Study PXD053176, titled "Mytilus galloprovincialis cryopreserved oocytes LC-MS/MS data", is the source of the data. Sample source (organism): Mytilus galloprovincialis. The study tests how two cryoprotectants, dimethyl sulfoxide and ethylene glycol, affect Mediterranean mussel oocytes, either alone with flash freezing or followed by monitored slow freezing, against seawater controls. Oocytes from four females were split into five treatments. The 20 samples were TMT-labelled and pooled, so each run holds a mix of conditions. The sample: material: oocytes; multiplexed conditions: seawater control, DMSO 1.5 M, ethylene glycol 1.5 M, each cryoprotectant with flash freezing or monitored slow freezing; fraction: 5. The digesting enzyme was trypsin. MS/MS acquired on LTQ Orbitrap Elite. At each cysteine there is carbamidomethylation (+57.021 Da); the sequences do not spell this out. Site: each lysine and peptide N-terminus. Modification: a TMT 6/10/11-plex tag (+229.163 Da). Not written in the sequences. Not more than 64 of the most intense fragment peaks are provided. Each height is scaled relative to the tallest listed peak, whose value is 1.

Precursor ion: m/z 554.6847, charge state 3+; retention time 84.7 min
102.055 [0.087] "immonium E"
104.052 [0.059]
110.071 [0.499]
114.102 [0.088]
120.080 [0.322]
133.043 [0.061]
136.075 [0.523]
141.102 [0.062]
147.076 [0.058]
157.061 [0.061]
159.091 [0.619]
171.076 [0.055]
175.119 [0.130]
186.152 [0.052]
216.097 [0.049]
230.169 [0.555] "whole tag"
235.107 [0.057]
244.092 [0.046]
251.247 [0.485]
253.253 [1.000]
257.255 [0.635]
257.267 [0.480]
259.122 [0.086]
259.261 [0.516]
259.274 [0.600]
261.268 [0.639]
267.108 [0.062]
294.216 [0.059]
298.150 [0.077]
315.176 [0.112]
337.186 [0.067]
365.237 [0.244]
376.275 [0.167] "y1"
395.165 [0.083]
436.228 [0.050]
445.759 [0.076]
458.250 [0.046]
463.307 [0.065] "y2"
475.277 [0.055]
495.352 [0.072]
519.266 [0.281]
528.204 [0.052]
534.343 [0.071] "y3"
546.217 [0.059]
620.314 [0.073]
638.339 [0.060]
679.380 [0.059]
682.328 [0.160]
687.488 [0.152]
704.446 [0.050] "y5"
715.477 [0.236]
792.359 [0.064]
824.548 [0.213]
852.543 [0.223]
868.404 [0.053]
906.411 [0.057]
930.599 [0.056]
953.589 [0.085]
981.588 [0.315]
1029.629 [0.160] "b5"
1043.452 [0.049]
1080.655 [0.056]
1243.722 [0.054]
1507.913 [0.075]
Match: EKELAVASK
Confidence in the match: highly likely, 90%
Mods: only the fixed ones
Molecular formula: C66[13C]12H135N14[15N]3O21
Share of listed intensity explained: 10%
Bonds covered: 5 of 8
Protein match: Dynein heavy chain, axonemal (MGAL_10B085544, A0A8B6FT09)
Position in protein: 3237-3245
Observed mass: 1661.032 Da
Residues whose order the peaks leave open: E1-L4
Probably co-isolated: KQHEVYAAFEHNGDM(+15.99)TNFR (5+), giving 175.119 is y1; 436.228 is y3; 852.543 is b3; 981.588 is b4; 1080.655 is b5; 1243.722 is b6